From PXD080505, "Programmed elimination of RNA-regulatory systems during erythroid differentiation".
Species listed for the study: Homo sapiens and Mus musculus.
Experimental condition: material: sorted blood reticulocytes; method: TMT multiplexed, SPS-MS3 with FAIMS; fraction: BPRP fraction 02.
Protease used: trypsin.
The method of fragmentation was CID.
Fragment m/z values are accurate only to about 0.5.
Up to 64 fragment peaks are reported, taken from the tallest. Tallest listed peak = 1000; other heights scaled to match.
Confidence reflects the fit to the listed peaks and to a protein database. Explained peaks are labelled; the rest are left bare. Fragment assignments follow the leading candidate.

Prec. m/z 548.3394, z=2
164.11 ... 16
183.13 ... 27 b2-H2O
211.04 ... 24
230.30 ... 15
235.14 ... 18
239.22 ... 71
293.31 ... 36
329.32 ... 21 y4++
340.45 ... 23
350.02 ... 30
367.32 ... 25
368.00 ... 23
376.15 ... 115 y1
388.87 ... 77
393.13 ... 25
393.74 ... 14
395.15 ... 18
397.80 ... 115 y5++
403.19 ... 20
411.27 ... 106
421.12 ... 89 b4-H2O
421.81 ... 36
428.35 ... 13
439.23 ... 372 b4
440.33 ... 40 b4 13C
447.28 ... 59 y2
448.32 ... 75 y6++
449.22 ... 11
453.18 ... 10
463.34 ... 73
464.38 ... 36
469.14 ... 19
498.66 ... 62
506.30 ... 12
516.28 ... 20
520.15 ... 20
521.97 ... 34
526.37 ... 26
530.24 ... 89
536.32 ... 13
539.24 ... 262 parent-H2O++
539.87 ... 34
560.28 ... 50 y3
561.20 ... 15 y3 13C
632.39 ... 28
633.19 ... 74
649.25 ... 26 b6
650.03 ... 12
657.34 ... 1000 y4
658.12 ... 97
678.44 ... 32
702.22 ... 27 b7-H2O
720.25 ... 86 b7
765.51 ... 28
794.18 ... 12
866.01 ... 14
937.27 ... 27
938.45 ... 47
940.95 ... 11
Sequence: VTTHPLAK[TMT6plex]
Est. probability: 0.99
Mass error: -0.8 ppm | Precursor neutral mass: 1094.664 Da | Residues the ladder does not order: V1-T2